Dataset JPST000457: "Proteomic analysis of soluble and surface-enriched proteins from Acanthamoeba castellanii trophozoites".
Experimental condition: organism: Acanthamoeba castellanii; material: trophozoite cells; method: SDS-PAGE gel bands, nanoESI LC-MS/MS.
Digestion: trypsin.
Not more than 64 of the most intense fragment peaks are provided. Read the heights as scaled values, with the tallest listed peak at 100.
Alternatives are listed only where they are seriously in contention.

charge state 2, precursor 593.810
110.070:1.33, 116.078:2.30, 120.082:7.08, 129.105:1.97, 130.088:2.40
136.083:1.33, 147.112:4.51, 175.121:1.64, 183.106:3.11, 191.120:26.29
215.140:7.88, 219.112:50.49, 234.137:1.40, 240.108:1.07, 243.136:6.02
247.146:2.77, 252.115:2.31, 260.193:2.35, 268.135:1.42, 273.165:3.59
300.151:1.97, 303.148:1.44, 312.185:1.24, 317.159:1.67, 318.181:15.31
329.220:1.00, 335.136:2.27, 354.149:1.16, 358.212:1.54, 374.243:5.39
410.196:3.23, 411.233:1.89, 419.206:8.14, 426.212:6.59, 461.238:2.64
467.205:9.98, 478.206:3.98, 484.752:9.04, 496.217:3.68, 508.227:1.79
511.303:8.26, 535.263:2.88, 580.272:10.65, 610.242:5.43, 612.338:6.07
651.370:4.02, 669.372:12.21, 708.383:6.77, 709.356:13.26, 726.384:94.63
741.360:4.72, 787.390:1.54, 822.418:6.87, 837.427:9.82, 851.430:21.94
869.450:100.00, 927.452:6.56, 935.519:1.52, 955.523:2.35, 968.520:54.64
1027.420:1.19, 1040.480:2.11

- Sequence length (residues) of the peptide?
  Its length is 11 residues.

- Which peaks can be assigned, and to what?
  {"y1 +K": 147.112, "y2 +L": 260.193, "y3 +N": 374.243, "y4 +H": 511.303, "y5 +T": 612.338, "y6 +G": 669.372, "y7 +G": 726.384, "y8 +E[Methyl]": 869.450, "y9 +V": 968.520, "y9^2": 484.752, "b2 +AF": 219.112, "b3 +V": 318.181, "b4 +E[Methyl]": 461.238, "y1-NH3": 130.088, "y6-H2O": 651.370, "y7-H2O": 708.383, "y7-NH3": 709.356, "y8-H2O": 851.430, "a2": 191.120, "int(FV)": 247.146, "Imm-H": 110.070, "Imm-F": 120.082}

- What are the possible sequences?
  {"AFVE[Methyl]GGTHNLK": 0.90}

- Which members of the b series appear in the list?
  b2, b3 and b4.